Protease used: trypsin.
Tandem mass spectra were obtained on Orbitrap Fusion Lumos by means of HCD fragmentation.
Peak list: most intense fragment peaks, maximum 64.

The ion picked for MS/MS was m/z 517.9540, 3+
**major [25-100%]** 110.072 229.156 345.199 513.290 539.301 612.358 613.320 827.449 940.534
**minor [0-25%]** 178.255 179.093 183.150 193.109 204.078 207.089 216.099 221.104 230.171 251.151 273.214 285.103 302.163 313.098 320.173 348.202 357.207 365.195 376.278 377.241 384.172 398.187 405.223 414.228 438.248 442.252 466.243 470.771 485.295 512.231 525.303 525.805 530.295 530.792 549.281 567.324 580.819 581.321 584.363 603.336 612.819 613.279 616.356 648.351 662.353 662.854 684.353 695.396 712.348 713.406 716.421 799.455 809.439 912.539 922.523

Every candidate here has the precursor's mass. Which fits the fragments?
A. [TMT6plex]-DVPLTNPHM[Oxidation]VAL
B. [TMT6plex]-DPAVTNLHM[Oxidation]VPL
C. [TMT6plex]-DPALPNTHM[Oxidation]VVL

Candidate B: [TMT6plex]-DPAVTNLHM[Oxidation]VPL.

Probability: 98%
Matched peaks:
- imm(H), 110.072
- int. TN, 216.099
- y2, 229.156
- cleaved tag, 230.171
- int. LH, 251.151
- int. HM[Oxidation], 285.103
- b1, 345.199
- int. NLH, 365.195
- int. HM[Oxidation]V, 384.172
- int. LHM[Oxidation], 398.187
- b2, 442.252
- int. TNLH, 466.243
- a3, 485.295
- int. NLHM[Oxidation], 512.231
- b3, 513.290
- b8-H2O²⁺, 530.295
- b8-NH3²⁺, 530.792
- b8²⁺, 539.301
- a4, 584.363
- b4, 612.358
- b9²⁺, 612.819
- b9²⁺ M+1, 613.320
- b10²⁺, 662.353
- b10²⁺ M+1, 662.854
- b5-H2O, 695.396
- b5, 713.406
- a6, 799.455
- b6-H2O, 809.439
- b6, 827.449
- a7, 912.539
- b7-H2O, 922.523
- b7, 940.534